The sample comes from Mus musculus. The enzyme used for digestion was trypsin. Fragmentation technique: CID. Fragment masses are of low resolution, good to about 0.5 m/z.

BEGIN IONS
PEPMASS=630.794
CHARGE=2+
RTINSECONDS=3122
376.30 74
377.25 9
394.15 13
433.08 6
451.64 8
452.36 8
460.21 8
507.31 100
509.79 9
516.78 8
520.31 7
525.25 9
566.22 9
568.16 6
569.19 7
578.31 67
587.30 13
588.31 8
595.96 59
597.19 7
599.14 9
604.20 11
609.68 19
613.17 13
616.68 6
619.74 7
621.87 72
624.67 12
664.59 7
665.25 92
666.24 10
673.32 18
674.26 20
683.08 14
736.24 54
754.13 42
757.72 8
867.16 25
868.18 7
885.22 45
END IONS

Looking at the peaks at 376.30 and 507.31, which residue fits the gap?
The gap amounts to 131.01; the matching residue is methionine (M) at residue mass 131.04.

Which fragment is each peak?
mz,ion
376.30,y1
507.31,y2
578.31,y3
665.25,y4
736.24,y5
394.15,b3
525.25,b4
595.96,b5
683.08,b6
754.13,b7
885.22,b8
568.16,a5
867.16,b8-H2O or y6
621.87,prec-H2O^2+
377.25,y1 13C
666.24,y4 13C

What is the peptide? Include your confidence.
  YDDMASAMK(+229.16)	99%

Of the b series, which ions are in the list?
b3, b4, b5, b6, b7 and b8.